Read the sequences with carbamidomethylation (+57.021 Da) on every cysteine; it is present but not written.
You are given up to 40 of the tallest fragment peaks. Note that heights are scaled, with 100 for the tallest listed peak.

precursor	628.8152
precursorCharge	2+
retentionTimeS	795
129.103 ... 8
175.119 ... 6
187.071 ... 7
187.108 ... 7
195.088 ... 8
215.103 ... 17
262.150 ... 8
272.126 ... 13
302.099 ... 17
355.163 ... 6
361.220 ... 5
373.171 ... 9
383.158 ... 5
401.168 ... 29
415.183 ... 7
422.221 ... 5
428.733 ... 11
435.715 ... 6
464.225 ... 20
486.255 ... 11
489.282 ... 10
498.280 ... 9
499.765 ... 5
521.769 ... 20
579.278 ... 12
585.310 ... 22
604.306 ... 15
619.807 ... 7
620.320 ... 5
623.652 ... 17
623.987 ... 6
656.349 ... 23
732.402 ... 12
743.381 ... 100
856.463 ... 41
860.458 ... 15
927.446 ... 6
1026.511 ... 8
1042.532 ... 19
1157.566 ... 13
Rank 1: VDGEISASHVSR (prob. 99%)
Modifications: none
Molecular formula: C51H85N17O20
Theoretical neutral mass: 1255.6157 Da
Precursor error: +0.1 ppm
Intensity explained: 72%
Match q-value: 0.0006
Taxon: Homo sapiens
Observed mass: 1255.616 Da
Residues whose order the peaks leave open: none
What each peak is:
m/z 175.119: y1
m/z 262.150: y2
m/z 361.220: y3
m/z 498.280: y4
m/z 585.310: y5
m/z 656.349: y6
m/z 743.381: y7
m/z 856.463: y8
m/z 428.733: y8^2+
m/z 1042.532: y10
m/z 521.769: y10^2+
m/z 1157.566: y11
m/z 579.278: y11^2+
m/z 215.103: b2
m/z 272.126: b3
m/z 401.168: b4
m/z 383.158: b4-H2O
m/z 187.108: a2
m/z 373.171: a4
m/z 619.807: precursor-H2O^2+
m/z 187.071: internal-GE
m/z 302.099: internal-DGE
m/z 415.183: internal-DGEI
Likely also present: RLHYGENGVQKDVSQR/3 at m/z 629.33, with y4 489.282, y5 604.306, y6 732.402, y7 860.458, b8 927.446, b9 1026.511

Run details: This sample is of Homo sapiens origin. The sample: material: sperm; extract: acid-extracted protamines, gel bands of protamine 1 and 2. The protein sample was treated with trypsin for digestion. The instrument in this experiment was Orbitrap Fusion Lumos.